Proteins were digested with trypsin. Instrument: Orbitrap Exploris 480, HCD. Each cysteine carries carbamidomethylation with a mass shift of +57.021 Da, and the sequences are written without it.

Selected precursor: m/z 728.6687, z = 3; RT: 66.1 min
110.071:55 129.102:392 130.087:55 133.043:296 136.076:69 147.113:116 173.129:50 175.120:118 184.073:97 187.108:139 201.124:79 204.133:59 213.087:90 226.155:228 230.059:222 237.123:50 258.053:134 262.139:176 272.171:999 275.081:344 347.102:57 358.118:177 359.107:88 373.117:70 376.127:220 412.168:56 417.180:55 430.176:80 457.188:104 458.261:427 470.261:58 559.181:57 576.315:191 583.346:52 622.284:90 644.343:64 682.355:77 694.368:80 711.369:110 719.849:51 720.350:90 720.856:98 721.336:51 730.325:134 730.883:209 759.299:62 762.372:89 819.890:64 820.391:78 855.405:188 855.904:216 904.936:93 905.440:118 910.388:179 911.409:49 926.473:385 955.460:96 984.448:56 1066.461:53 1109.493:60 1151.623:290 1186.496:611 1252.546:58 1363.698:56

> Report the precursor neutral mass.
Using (m/z − 1.00728) × 3, the mass is 2182.984 Da.

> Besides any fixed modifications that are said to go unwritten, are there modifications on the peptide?
The answer is no.

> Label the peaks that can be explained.
129.10 → y1-H2O
130.09 → y1-NH3
133.04 → a1
147.11 → y1
173.13 → TV-CO internal
201.12 → TV internal
213.09 → PD internal
226.16 → PK internal
258.05 → b2-NH3
262.14 → y2
275.08 → b2
347.10 → ADC internal
358.12 → b3-H2O
373.12 → DCP internal
376.13 → b3
457.19 → b4-H2O
458.26 → y4
576.32 → y10++
644.34 → y5
682.36 → y12++
694.37 → PKPNAW internal
762.37 → y13++
819.89 → y14++
820.39 → y14++ 13C
855.41 → y15++
855.90 → y15++ 13C
904.94 → y16++
905.44 → y16++ 13C
926.47 → y8
955.46 → y17++
1151.62 → y10
1363.70 → y12

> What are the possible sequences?
CNTVADCPDPKPNAWPVDK
Conf.: confident

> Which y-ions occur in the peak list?
y1, y2, y4, y5, y8, y10, y12, y13, y14, y15, y16 and y17.

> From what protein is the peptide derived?
Substrate-binding component of ABC transporter (qatX3, Q1M3U9, Rhizobium johnstonii), residues 239 to 257 (not unique: other genes encoding it, 8).

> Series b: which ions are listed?
b2 and b3.

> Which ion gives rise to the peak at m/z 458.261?
Peak at m/z 458.261, assigned y4: the last 4 residues (PVDK), charge 1+.